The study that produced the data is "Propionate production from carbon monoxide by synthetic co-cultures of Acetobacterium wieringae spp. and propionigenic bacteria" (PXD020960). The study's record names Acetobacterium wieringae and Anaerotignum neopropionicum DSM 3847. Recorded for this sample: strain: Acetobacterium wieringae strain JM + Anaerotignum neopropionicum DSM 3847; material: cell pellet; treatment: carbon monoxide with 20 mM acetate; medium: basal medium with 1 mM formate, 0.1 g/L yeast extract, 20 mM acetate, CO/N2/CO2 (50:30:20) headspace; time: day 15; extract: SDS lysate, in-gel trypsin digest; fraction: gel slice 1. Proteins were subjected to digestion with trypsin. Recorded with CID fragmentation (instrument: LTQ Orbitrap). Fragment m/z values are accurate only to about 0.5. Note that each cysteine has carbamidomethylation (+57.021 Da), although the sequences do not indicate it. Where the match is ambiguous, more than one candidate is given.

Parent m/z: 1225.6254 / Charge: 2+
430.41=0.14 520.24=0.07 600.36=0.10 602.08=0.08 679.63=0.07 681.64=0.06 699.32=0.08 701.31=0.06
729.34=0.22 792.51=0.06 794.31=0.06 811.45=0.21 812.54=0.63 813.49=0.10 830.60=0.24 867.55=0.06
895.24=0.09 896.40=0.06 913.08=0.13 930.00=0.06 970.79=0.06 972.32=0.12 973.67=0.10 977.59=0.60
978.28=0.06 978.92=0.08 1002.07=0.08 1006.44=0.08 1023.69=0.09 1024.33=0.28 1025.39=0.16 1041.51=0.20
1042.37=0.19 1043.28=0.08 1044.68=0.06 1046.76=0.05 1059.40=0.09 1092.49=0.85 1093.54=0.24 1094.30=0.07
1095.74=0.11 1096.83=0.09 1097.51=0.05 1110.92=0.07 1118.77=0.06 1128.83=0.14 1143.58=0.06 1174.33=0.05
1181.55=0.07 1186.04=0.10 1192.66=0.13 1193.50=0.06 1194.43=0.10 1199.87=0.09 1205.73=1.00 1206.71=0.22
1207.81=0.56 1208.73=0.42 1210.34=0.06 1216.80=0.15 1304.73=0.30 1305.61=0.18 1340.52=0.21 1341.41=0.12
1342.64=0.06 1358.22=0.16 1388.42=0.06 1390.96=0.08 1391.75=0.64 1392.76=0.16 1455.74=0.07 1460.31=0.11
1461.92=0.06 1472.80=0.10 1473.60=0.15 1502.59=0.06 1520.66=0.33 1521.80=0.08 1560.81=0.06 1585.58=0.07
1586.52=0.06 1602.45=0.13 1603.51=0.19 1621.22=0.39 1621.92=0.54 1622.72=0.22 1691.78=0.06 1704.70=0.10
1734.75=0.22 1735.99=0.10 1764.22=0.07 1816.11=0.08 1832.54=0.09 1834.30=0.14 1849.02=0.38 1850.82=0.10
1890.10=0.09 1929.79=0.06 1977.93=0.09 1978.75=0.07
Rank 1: QEQSENLTESVLDFTEGIGIIK, 0.99
Theoretical neutral mass: 2449.2224 Da; Mass error: +5.6 ppm; Explained intensity: 55%; Bond coverage: 14 of 21; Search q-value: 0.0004; Order not shown by the fragments: Q1-S4, G17-I18, G19-K22
Annotation: y(4) at 430.41 | y(6) at 600.36 | y(7) at 729.34 | y(8) at 830.60 | y(9) at 977.59 | y(10) at 1092.49 | y(11) at 1205.73 | y(12) at 1304.73 | y(13) at 1391.75 | y(14) at 1520.66 | y(15) at 1621.92 | y(16) at 1734.75 | y(17) at 1849.02 | y(18) at 1977.93 | b(5) at 602.08 | b(9) at 1059.40 | b(13) at 1473.60 | b(16) at 1850.82 | b(6)-NH3 at 699.32 | b(9)-H2O at 1041.51 | b(12)-H2O at 1340.52 | b(13)-H2O at 1455.74 | b(15)-NH3 at 1704.70 | b(7)-H2O or y(15)²⁺ at 811.45 | y(8)-H2O or b(7)-NH3 at 812.54 | p-H2O²⁺ at 1216.80 | y(10)+i at 1093.54 | y(11)+i at 1206.71 | y(12)+i at 1305.61 | b(12)-H2O+i at 1341.41 | y(13)+i at 1392.76 | y(14)+i at 1521.80 | y(18)+i at 1978.75